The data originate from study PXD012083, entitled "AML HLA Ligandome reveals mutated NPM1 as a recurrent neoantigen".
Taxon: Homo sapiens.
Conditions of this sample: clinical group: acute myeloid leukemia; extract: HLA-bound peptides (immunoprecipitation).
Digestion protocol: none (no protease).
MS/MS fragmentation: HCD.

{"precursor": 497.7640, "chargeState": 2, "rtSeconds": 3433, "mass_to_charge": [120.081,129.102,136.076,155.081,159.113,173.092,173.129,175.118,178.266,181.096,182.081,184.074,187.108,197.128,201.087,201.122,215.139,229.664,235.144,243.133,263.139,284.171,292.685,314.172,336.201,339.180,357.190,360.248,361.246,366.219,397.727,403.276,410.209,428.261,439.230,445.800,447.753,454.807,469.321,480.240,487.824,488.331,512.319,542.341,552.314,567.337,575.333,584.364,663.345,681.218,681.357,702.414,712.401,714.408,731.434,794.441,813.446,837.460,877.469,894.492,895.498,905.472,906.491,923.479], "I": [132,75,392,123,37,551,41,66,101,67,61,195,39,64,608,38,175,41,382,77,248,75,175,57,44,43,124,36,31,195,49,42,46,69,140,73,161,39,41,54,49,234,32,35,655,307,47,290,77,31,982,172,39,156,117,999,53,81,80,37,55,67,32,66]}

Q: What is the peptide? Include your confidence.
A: AEIEIRTY, 99%

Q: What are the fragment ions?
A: 794.441: y6; 681.357: y5; 552.314: y4; 201.087: b2; 173.092: a2; 136.076: immonium Y; 215.139: EI-CO internal; 439.230: y3; 243.133: EI internal; 663.345: y5-H2O; 905.472: y7-H2O; 923.479: y7; 182.081: y1; 314.172: b3; 813.446: b7; 397.727: y6^2+; 712.401: b6; 512.319: IEIR internal

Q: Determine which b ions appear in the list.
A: b2, b3, b6 and b7.

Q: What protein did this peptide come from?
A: Intermembrane lipid transfer protein VPS13A (VPS13A, Q96RL7), residues 915 to 922.

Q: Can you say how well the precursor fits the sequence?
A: The calculated m/z comes out at 497.7638, for an error of +0.3 ppm.